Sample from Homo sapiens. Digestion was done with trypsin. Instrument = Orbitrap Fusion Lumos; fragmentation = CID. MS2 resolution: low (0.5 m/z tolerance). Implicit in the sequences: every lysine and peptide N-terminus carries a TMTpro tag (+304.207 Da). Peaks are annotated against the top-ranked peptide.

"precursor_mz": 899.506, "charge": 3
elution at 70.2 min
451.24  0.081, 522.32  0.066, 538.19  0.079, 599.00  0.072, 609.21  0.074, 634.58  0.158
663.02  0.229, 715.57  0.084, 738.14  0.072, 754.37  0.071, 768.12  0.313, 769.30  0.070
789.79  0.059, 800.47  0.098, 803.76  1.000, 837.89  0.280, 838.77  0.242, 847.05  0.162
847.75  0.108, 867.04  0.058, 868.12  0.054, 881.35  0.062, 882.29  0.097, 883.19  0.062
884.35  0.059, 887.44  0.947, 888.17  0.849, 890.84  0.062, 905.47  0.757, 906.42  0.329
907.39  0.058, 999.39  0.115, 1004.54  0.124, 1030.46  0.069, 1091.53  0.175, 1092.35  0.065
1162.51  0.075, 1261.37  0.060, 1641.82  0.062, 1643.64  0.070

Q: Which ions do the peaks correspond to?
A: 451.24 (y1), 522.32 (y2), 609.21 (y3), 905.47 (y6), 1004.54 (y7), 1091.53 (y8), 1162.51 (y9), 715.57 (y12++), 599.00 (b10++), 634.58 (b11++), 663.02 (b12++), 768.12 (b14++), 803.76 (b15++), 847.05 (b16++), 837.89 (b16-H2O++), 887.44 (b17-H2O++ or y6-H2O), 906.42 (y6 isotope), 1092.35 (y8 isotope)

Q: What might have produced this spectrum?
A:
1. QGVHAAGAAEAGPLASVPAQSAK (prob. 0.99)

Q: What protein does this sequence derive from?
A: Zinc finger CCCH-type antiviral protein 1-like (ZC3HAV1L, Q96H79), residues 269 to 291.